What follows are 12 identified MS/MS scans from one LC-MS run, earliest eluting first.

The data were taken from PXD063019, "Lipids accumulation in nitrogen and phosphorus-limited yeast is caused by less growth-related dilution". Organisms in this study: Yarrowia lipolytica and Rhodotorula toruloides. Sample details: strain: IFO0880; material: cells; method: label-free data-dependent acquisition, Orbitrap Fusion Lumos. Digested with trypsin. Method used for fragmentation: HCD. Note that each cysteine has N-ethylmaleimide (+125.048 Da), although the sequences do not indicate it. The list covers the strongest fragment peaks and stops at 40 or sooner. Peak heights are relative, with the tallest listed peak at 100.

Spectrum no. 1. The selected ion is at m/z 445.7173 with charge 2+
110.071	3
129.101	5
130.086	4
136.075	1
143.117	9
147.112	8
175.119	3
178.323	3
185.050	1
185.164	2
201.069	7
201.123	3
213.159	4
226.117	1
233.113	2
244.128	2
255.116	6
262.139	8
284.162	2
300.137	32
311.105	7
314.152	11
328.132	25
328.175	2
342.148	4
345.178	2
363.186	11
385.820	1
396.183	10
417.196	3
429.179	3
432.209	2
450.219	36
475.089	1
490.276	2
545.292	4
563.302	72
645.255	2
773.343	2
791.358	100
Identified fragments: {"147.11": "y1 +K", "262.14": "y2 +D", "363.19": "y3 +T", "450.22": "y4 +S", "563.30": "y5 +I", "791.36": "y6 +C", "396.18": "y6++", "328.13": "b2 +VC", "129.10": "y1-H2O", "130.09": "y1-NH3", "244.13": "y2-H2O", "345.18": "y3-H2O", "432.21": "y4-H2O", "545.29": "y5-H2O", "773.34": "y6-H2O", "300.14": "a2", "201.12": "int IS", "314.15": "int CI-CO", "342.15": "int CI", "417.20": "int ISTD", "429.18": "int CIS"}
Hits:
1. VCISTDK [99%]

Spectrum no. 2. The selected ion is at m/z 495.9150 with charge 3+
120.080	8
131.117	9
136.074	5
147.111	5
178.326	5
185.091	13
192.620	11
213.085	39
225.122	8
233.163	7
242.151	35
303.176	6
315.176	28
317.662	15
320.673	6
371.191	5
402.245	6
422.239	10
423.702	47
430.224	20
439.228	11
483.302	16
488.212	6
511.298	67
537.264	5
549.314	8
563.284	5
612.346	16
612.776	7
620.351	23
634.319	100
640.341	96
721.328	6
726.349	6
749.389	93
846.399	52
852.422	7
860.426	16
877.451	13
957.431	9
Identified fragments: {"147.11": "y1 +K", "422.24": "y3 +FQ", "537.26": "y4 +D", "634.32": "y5 +P", "317.66": "y5++", "846.40": "y7 +PD", "423.70": "y7++", "315.18": "b3 +SRA", "511.30": "b5 +PV", "640.34": "b6 +E", "320.67": "b6++", "852.42": "b8 +PD", "957.43": "y8-H2O", "483.30": "a5", "612.35": "a6", "185.09": "int PD-CO", "213.09": "int PD", "488.21": "int PDFQ", "120.08": "imm(F)"}
Hits:
1. SRAPVEPDPDFQK [99%]

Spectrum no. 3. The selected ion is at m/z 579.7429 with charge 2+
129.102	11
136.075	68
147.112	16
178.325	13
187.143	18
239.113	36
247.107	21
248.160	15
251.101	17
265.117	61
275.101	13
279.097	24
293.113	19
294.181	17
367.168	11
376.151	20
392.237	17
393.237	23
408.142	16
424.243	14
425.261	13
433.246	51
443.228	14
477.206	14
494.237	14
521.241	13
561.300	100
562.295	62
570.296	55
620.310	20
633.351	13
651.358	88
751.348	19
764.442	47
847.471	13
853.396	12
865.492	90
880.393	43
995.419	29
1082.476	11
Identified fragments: {"147.11": "y1 +K", "521.24": "y4 +NEM", "620.31": "y5 +V", "751.35": "y6 +M", "880.39": "y7 +E", "995.42": "y8 +D", "279.10": "b2 +YD", "408.14": "b3 +E", "129.10": "y1-H2O", "251.10": "a2", "136.08": "imm(Y)"}
Hits:
1. YDEMVNEMK [99%]

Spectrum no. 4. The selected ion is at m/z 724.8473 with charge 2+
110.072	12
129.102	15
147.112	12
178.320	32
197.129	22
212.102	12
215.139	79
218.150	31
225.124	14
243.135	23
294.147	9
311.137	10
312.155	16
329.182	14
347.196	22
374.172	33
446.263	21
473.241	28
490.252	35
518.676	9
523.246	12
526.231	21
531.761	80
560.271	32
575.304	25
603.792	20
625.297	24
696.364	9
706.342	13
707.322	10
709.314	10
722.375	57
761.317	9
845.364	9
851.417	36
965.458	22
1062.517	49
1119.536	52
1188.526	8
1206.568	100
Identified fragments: {"147.11": "y1 +K", "218.15": "y2 +A", "347.20": "y3 +E", "446.26": "y4 +V", "575.30": "y5 +E", "722.38": "y6 +F", "851.42": "y7 +E", "965.46": "y8 +N", "1062.52": "y9 +P", "531.76": "y9++", "1119.54": "y10 +G", "560.27": "y10++", "1206.57": "y11 +S", "603.79": "y11++", "243.14": "b2 +EL", "129.10": "y1-H2O", "329.18": "y3-H2O", "523.25": "y9-NH3++", "225.12": "b2-H2O", "312.16": "b3-H2O", "709.31": "b7-H2O", "215.14": "a2", "212.10": "int PN"}
Hits:
1. ELSGPNEFEVEAK [99%]

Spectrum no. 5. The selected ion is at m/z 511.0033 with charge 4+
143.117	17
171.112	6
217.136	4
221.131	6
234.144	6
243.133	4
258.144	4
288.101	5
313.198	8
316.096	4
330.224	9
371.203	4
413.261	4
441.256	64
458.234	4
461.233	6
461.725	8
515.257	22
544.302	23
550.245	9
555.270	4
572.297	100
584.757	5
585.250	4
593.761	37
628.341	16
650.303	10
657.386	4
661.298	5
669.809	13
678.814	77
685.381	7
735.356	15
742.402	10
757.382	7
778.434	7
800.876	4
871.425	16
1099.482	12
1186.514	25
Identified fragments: {"234.14": "y2 +SK", "371.20": "y3 +H", "458.23": "y4 +S", "515.26": "y5 +G", "628.34": "y6 +L", "757.38": "y7 +E", "871.43": "y8 +N", "1099.48": "y9 +C", "550.25": "y9++", "1186.51": "y10 +S", "593.76": "y10++", "650.30": "y11++ +L", "678.81": "y12++ +G", "735.36": "y13++ +I", "800.88": "y14++ +M", "313.20": "b3 +RGV", "441.26": "b4 +Q", "221.13": "b4++", "572.30": "b5 +M", "685.38": "b6 +I", "742.40": "b7 +G", "584.76": "y10-H2O++", "585.25": "y10-NH3++", "669.81": "y12-H2O++", "555.27": "b5-NH3", "413.26": "a4", "544.30": "a5", "657.39": "a6", "143.12": "int IG-CO", "171.11": "int IG", "243.13": "int EL", "258.14": "int GLS", "288.10": "int SC-CO", "316.10": "int SC"}
Hits:
1. RGVQMIGLSCNELGSHSK [99%]

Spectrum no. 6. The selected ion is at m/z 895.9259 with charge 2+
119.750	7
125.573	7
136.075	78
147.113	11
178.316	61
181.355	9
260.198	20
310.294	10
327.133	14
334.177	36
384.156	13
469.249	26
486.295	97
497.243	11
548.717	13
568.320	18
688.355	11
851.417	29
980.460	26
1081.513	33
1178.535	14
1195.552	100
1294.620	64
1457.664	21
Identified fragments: {"147.11": "y1 +K", "260.20": "y2 +L", "486.30": "y4 +PE", "688.36": "y6 +SD", "851.42": "y7 +Y", "980.46": "y8 +E", "1081.51": "y9 +T", "1195.55": "y10 +N", "1294.62": "y11 +V", "334.18": "b3 +IGY", "497.24": "b4 +Y", "1178.54": "y10-NH3", "469.25": "a4", "327.13": "int YY", "384.16": "int GYY", "136.08": "imm(Y)"}
Hits:
1. IGYYVNTEYSDPELK [99%]

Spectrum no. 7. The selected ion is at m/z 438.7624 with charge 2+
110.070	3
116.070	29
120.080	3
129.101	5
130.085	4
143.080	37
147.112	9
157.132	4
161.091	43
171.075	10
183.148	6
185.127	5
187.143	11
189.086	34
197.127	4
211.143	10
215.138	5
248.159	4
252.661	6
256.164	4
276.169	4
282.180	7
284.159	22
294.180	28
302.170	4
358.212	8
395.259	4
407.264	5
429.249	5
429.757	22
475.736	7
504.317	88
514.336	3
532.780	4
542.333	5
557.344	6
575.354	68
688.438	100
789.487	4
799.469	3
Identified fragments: {"147.11": "y1 +K", "294.18": "y2 +F", "407.26": "y3 +L", "504.32": "y4 +P", "252.66": "y4++", "575.35": "y5 +A", "688.44": "y6 +L", "789.49": "y7 +T", "189.09": "b2 +ST", "302.17": "b3 +L", "129.10": "y1-H2O", "130.09": "y1-NH3", "276.17": "y2-H2O", "171.08": "b2-H2O", "284.16": "b3-H2O", "161.09": "a2", "429.76": "parent-H2O++", "157.13": "int LA-CO", "183.15": "int PL-CO", "185.13": "int LA", "187.14": "int TL-CO", "197.13": "int TL-H2O", "211.14": "int PL", "215.14": "int TL", "282.18": "int LAP", "358.21": "int PLF", "429.25": "int APLF", "120.08": "imm(F)"}
Hits:
1. STLAPLFK [99%]

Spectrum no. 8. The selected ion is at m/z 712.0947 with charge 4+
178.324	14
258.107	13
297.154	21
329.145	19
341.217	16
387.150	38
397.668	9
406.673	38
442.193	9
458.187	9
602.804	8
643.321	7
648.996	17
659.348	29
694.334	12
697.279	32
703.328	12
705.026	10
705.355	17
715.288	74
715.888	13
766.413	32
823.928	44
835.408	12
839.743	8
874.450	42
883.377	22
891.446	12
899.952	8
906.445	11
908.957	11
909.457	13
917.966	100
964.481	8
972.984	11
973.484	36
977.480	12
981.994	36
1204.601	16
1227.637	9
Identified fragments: {"835.41": "y7", "906.45": "y8 +A", "977.48": "y9 +A", "1204.60": "y11 +NL", "602.80": "y11++", "659.35": "y12++ +I", "715.89": "y13++ +L", "766.41": "y14++ +T", "823.93": "y15++ +D", "874.45": "y16++ +T", "917.97": "y17++ +S", "981.99": "y18++ +Q", "839.74": "y24+++", "258.11": "b2 +QE", "329.15": "b3 +A", "715.29": "b7", "883.38": "b9 +PA", "908.96": "y17-H2O++", "909.46": "y17-NH3++", "972.98": "y18-H2O++", "973.48": "y18-NH3++", "697.28": "b7-H2O", "297.15": "int PAQ", "341.22": "int LIN", "387.15": "int PSSD"}
Hits:
1. QEAPSSDPAQSTDTLINLAAHESPTHK [99%]

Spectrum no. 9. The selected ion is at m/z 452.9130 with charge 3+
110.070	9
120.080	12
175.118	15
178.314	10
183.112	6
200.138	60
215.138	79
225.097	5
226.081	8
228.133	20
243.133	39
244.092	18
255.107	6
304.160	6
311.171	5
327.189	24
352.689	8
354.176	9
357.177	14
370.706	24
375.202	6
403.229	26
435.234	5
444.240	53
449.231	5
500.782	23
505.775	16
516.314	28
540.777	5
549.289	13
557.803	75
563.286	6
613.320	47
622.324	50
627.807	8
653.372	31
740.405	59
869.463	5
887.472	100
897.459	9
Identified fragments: {"175.12": "y1 +R", "304.16": "y2 +E", "403.23": "y3 +V", "516.31": "y4 +I", "653.37": "y5 +H", "327.19": "y5++", "740.41": "y6 +S", "370.71": "y6++", "887.47": "y7 +F", "444.24": "y7++", "500.78": "y8++ +I", "557.80": "y9++ +N", "622.32": "y10++ +E", "243.13": "b2 +LE", "357.18": "b3 +N", "869.46": "y7-H2O", "435.23": "y7-H2O++", "549.29": "y9-NH3++", "613.32": "y10-H2O++", "215.14": "a2", "200.14": "int NI-CO", "225.10": "int SH", "226.08": "int EN-H2O", "228.13": "int NI", "244.09": "int EN", "375.20": "int NIF", "110.07": "imm(H)", "120.08": "imm(F)"}
Hits:
1. LENIFSHIVER [99%]

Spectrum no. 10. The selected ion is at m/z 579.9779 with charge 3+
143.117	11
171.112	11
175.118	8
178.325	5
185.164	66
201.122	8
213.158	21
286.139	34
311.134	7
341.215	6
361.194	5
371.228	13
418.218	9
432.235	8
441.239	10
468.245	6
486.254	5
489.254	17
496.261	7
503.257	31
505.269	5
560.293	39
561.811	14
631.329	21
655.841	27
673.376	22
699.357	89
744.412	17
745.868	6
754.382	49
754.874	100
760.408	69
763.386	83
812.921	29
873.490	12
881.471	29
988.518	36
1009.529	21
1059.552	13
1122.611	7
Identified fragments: {"175.12": "y1 +R", "361.19": "y2 +W", "432.24": "y3 +A", "560.29": "y4 +Q", "631.33": "y5 +A", "744.41": "y6 +L", "881.47": "y7 +H", "441.24": "y7++", "1009.53": "y8 +Q", "505.27": "y8++", "1122.61": "y9 +I", "561.81": "y9++", "655.84": "y11++ +GM", "699.36": "y12++ +S", "763.39": "y13++ +Q", "812.92": "y14++ +V", "213.16": "b2 +IV", "341.22": "b3 +Q", "754.38": "y13-H2O++", "754.87": "y13-NH3++", "468.25": "b5-NH3", "185.16": "a2"}
Hits:
1. IVQSGMIQHLAQAWR [99%]
Likely co-fragmented peptide: VADISLAAWGR, 2+, precursor 579.82. Ions: b2 171.11, b3 286.14, y3 418.22, b5 486.25, y4 489.25, y6 673.38, y7 760.41, y8 873.49, y9 988.52, y10 1059.55

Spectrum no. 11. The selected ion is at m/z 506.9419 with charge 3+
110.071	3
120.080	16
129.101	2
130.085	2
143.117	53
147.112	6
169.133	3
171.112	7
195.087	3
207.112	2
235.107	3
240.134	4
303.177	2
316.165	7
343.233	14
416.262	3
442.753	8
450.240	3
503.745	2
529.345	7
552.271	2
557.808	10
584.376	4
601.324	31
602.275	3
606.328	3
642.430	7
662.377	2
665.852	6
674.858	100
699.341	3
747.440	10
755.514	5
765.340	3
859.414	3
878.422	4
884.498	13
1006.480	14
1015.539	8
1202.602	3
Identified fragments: {"147.11": "y1 +K", "343.23": "y3 +PV", "584.38": "y5 +LQ", "747.44": "y6 +Y", "884.50": "y7 +H", "442.75": "y7++", "1015.54": "y8 +M", "557.81": "y9++ +V", "601.32": "y10++ +S", "674.86": "y11++ +F", "450.24": "y11+++", "171.11": "b2 +GI", "129.10": "y1-H2O", "130.09": "y1-NH3", "665.85": "y11-H2O++", "143.12": "a2", "207.11": "int FS-CO", "235.11": "int FS", "110.07": "imm(H)", "120.08": "imm(F)"}
Hits:
1. GIFSVMHYLQPVK [99%]

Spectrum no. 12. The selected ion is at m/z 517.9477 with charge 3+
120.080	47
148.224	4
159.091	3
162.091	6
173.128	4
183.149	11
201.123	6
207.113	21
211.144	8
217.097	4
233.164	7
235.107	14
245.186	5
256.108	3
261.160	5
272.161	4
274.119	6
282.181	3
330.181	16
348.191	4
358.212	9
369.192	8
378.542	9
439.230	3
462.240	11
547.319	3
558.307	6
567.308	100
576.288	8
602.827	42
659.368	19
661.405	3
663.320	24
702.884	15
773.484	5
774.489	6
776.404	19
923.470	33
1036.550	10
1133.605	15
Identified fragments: {"439.23": "y3 +TYR", "576.29": "y4 +H", "663.32": "y5 +S", "776.40": "y6 +I", "923.47": "y7 +F", "462.24": "y7++", "1036.55": "y8 +L", "1133.61": "y9 +P", "567.31": "y9++", "602.83": "y10++ +A", "659.37": "y11++ +L", "702.88": "y12++ +S", "235.11": "b2 +FS", "348.19": "b3 +L", "558.31": "y9-H2O++", "217.10": "b2-H2O", "330.18": "b3-H2O", "207.11": "a2", "173.13": "int SL-CO", "183.15": "int PL-CO", "201.12": "int SL", "211.14": "int PL", "233.16": "int LF-CO", "261.16": "int LF", "272.16": "int SLA", "282.18": "int LAP", "358.21": "int PLF", "120.08": "imm(F)"}
Hits:
1. FSLAPLFISHTYR [99%]